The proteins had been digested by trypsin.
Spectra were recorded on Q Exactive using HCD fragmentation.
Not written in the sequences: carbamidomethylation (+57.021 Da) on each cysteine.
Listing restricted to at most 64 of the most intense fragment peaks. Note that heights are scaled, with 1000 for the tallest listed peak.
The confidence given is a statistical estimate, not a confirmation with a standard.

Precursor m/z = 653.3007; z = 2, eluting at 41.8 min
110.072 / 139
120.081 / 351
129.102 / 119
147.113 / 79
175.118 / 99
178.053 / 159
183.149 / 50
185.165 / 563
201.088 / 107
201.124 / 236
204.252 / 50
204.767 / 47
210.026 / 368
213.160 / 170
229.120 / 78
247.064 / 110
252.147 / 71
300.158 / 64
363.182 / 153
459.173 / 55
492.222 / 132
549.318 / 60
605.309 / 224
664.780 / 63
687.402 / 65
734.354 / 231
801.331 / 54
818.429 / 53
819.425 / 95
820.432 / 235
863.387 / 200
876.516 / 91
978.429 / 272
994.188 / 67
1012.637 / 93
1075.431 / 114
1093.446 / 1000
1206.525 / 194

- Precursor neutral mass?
  M = (m/z − 1.00728) × 2 = 1304.587 Da.

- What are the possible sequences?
  1. VLDDEEIEGMR (99%)

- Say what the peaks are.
  175.118: y1 | 363.182: y3 | 492.222: y4 | 605.309: y5 | 734.354: y6 | 863.387: y7 | 978.429: y8 | 1093.446: y9 | 1206.525: y10 | 213.160: b2 | 1075.431: y9-H2O | 185.165: a2 | 201.124: LD-CO internal | 229.120: LD internal | 300.158: IEG internal